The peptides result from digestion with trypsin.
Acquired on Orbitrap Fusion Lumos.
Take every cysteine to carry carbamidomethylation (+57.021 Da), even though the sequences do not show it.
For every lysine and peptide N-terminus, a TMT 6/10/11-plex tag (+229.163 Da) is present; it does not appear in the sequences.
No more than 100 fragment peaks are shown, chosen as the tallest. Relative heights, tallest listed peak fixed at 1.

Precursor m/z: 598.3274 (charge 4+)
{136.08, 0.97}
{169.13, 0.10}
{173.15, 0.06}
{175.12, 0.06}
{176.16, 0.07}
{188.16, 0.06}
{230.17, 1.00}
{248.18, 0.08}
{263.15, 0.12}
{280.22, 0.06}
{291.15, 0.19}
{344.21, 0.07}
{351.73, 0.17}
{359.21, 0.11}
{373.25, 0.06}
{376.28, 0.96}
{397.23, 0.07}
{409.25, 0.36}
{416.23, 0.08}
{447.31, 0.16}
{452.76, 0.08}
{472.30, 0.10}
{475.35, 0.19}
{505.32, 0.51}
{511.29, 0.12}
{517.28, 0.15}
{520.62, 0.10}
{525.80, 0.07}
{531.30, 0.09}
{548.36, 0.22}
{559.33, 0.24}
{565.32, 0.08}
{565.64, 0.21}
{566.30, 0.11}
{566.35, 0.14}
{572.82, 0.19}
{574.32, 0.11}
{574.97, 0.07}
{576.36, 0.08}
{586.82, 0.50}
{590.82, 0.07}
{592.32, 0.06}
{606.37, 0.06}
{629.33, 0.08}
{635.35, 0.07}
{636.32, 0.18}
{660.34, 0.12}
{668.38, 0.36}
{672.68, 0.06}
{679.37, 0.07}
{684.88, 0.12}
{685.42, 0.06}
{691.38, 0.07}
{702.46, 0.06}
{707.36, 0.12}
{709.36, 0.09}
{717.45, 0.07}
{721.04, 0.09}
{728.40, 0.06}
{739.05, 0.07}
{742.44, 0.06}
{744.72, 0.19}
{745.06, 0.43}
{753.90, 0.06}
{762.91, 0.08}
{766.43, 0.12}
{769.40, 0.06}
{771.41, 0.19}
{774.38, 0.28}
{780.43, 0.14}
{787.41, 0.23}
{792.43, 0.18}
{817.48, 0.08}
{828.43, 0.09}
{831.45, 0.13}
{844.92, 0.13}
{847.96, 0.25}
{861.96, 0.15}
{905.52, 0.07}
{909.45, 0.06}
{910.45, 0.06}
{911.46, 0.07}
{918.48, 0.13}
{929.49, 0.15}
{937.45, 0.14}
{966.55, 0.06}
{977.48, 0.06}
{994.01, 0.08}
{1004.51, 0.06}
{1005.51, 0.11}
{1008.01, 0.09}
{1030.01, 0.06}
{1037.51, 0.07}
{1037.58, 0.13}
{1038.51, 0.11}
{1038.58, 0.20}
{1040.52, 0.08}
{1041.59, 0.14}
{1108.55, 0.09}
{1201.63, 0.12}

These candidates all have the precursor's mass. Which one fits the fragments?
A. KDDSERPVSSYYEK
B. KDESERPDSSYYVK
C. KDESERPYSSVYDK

A, i.e. KDDSERPVSSYYEK.

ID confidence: firm, 99%
Labelled peaks: 230.17 (intact tag), 136.08 (imm. Y), 376.28 (y1), 505.32 (y2), 586.82 (b6-NH3²⁺), 409.25 (b3²⁺), 668.38 (y3), 787.41 (y11²⁺), 351.73 (b2²⁺), 861.96 (b11²⁺), 517.28 (b5²⁺), 780.43 (b10²⁺), 918.48 (y5), 831.45 (y4), 844.92 (y12²⁺), 684.88 (b8-NH3²⁺), 1201.63 (y8), 1005.51 (y6), 520.62 (b10³⁺), 1008.01 (b13²⁺), 629.33 (b12³⁺), 452.76 (b4²⁺), 817.48 (b3), 574.97 (b11³⁺), 679.37 (y9²⁺), 397.23 (b6³⁺), 635.35 (b7-NH3²⁺), 728.40 (b9-NH3²⁺), 702.46 (b2)
Further peaks fit a co-eluting peptide: ETAENYLGHTAK/3 at m/z 597.99, with 447.31 (y2), 531.30 (b3), 548.36 (y3), 660.34 (b4), 685.42 (y4), 742.44 (y5), 774.38 (b5), 937.45 (b6)